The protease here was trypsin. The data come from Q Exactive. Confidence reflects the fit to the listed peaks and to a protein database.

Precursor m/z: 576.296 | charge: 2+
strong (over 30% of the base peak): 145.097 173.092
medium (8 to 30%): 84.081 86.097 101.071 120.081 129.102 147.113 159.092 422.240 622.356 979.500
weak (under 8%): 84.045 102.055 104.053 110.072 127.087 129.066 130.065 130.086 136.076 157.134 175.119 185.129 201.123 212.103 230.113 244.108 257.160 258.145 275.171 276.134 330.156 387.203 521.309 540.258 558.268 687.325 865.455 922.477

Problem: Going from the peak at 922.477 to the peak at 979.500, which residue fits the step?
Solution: The match is glycine (G): gap 57.023, residue mass 57.021.

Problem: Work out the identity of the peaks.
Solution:
145.097,a2
173.092,b2
101.071,Imm-Q
422.240,y3
979.500,y9
120.081,Imm-F
147.113,y1
129.102,y1-H2O
622.356,y5
84.081,Imm-K-NH3
159.092,Imm-W
258.145,y2-NH3
84.045,Imm-Q-NH3
130.086,y1-NH3
276.134,internal FQ
275.171,y2
521.309,y4
230.113,b3
129.066,internal AG
865.455,y7
257.160,y2-H2O
201.123,internal TV
922.477,y8
212.103,b3-H2O
244.108,internal GW
387.203,internal WTV

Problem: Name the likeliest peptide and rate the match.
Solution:
1. TAGGGWTVFQK - confident, 99%